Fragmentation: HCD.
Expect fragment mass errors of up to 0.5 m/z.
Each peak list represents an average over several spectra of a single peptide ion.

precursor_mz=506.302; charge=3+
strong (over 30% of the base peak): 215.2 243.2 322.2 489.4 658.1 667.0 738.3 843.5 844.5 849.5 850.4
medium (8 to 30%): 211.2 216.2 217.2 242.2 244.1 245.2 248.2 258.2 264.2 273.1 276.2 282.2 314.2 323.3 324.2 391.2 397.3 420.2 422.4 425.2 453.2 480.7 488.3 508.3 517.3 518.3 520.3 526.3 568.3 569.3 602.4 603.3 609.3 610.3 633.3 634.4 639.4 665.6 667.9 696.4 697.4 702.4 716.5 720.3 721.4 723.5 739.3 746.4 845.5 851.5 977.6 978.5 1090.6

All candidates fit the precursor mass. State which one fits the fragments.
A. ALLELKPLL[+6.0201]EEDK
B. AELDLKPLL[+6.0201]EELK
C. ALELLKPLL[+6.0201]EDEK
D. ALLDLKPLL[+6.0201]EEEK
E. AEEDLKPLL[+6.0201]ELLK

C; ALELLKPLL[+6.0201]EDEK.

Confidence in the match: confident, 99%
What each peak is: y2 +EK 276.2, y3 +D 391.2, y4 +E 520.3, y5 +L[+6.0201] 639.4, y7 +PL 849.5, y7++ 425.2, y8 +K 977.6, y8++ 489.4, y9 +L 1090.6, y10++ +L 602.4, y11++ +E 667.0, y12++ +L 723.5, b3 +ALE 314.2, y2-H2O 258.2, y7 13C 850.4, y8 13C 978.5